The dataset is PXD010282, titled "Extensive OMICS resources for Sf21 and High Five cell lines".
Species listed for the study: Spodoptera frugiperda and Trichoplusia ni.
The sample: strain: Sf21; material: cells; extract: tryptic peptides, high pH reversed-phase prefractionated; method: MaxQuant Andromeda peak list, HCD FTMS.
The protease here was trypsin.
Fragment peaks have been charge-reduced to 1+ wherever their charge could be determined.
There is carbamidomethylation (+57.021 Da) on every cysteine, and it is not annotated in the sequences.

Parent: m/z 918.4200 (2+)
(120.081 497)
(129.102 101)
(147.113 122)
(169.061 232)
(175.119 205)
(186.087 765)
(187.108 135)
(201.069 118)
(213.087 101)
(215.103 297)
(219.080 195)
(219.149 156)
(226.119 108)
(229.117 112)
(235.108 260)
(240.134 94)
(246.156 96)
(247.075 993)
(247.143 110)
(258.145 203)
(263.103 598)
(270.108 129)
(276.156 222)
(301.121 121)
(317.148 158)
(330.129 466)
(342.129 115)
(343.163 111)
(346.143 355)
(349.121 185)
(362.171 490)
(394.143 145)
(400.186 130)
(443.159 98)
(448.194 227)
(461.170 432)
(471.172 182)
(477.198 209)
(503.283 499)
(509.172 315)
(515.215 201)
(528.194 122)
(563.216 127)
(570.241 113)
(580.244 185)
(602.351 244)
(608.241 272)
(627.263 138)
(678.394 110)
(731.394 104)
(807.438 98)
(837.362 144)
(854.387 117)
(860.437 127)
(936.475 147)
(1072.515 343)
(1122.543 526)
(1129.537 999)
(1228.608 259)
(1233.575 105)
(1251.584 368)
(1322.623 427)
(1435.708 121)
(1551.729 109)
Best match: MDVDFVGPDEEVNIEK
Probability correct: 0.99
Alternatives: none found
Monoisotopic mass: 1834.8295 Da
Share of listed intensity explained: 52%
Bond coverage: 12 of 15
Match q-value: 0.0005
Measured neutral mass: 1834.825 Da
Residues the ladder does not order: M1-D2, P8-D9, N13-I14
Peaks accounted for:
  120.081 F immonium
  129.102 y1-H2O+
  147.113 y1+
  219.080 a2+
  247.075 b2+
  258.145 y2-H2O+
  270.108 GPD internal
  276.156 y2+
  330.129 DVD internal
  342.129 PDE internal
  343.163 EVN internal
  346.143 b3+
  362.171 VDF internal
  443.159 b4-H2O+
  461.170 b4+
  471.172 PDEE internal
  477.198 DVDF internal
  503.283 y4+
  570.241 PDEEV internal
  580.244 a5+
  602.351 y5+
  608.241 b5+
  731.394 y6+
  860.437 y7+
  1072.515 y9+
  1129.537 y10+
  1228.608 y11+